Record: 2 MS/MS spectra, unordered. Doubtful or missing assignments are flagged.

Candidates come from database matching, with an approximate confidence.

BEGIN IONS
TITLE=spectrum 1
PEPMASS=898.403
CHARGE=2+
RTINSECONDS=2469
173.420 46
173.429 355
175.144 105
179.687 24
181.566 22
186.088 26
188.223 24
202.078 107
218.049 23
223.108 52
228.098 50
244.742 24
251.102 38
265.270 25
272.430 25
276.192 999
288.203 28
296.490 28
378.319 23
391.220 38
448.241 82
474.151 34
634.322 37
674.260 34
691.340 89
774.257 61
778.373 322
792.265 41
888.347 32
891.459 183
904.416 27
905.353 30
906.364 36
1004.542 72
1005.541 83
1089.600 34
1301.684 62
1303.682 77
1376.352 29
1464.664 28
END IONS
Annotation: 288.203: y2, 778.373: y6, 891.459: y7, 905.353: b8
Peptide call: DATGWDQMLDM[Oxidation]VELR
P(correct): 60%
Not ruled out: n/a

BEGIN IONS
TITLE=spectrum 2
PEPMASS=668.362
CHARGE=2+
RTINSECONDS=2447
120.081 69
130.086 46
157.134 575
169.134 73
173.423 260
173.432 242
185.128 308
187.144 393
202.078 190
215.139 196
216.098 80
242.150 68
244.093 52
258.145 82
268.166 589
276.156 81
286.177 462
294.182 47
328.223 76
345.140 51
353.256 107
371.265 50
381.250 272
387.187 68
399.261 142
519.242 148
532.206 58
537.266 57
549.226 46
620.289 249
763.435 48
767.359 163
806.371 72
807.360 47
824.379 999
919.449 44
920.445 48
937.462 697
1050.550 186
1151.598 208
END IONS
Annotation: 294.182: y2, 537.266: y4, 937.462: y8, 1050.550: y9, 1151.598: y10, 185.128: b2, 286.177: b3, 399.261: b4, 130.086: y1-NH3, 919.449: y8-H2O, 920.445: y8-NH3, 268.166: b3-H2O, 381.250: b4-H2O, 157.134: a2, 371.265: a4, 187.144: int LT-CO, 215.139: int LT, 216.098: int EN-CO, 244.093: int EN, 328.223: int LTL, 120.081: immonium F
Peptide call: ALTLDTALENFK
P(correct): 70%
Not ruled out: n/a

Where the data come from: The protease used was trypsin. Mass spectrometer Orbitrap Fusion, fragmentation HCD.